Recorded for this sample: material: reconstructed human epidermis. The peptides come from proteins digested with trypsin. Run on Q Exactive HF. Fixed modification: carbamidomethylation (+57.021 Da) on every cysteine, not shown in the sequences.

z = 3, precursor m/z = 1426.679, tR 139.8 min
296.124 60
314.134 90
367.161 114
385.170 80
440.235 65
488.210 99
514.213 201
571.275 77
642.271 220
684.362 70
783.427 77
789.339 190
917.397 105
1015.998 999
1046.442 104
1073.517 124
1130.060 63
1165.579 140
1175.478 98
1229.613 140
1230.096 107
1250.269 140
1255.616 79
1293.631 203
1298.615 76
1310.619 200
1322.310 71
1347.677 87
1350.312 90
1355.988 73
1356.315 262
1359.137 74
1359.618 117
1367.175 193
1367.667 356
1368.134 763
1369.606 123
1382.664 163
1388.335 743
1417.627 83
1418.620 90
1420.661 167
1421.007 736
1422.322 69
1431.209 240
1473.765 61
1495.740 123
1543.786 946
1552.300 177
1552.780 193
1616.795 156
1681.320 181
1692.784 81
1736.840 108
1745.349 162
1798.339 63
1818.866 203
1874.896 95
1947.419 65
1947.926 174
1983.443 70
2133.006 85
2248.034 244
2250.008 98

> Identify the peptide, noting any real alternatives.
{"DPTAEQFQEELEKFQQAIDSREDPVSCAFVVLMAHGR": "99%"}

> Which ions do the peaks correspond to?
296.124  b3-18
314.134  b3
367.161  b4-18
385.170  b4
440.235  y4
488.210  internal DSRE
514.213  b5
571.275  y5
642.271  b6
684.362  y6
783.427  y7
789.339  b7
917.397  b8
1015.998  y18(2+)
1046.442  b9
1073.517  y19(2+)
1130.060  y20(2+)
1165.579  y21(2+)
1175.478  b10
1229.613  y22(2+)
1293.631  y23(2+)
1310.619  b22(2+)
1322.310  y34(3+)
1347.677  y12
1355.988  y35(3+)
1356.315  y35(3+) M+1
1359.137  b23-18(2+)
1359.618  b23-17(2+)
1367.175  y24(2+)
1367.667  y24(2+) M+1
1368.134  b23(2+)
1388.335  y36(3+)
1417.627  b12
1418.620  b12 M+1
1420.661  p-18(3+)
1421.007  p-17(3+)
1431.209  y25(2+)
1495.740  y26(2+)
1543.786  y14
1552.300  y27(2+)
1616.795  y28(2+)
1681.320  y29(2+)
1692.784  b14
1736.840  y30-17(2+)
1745.349  y30(2+)
1818.866  y31(2+)
1947.419  y33(2+)
1947.926  y33(2+) M+1
2133.006  b18
2248.034  b19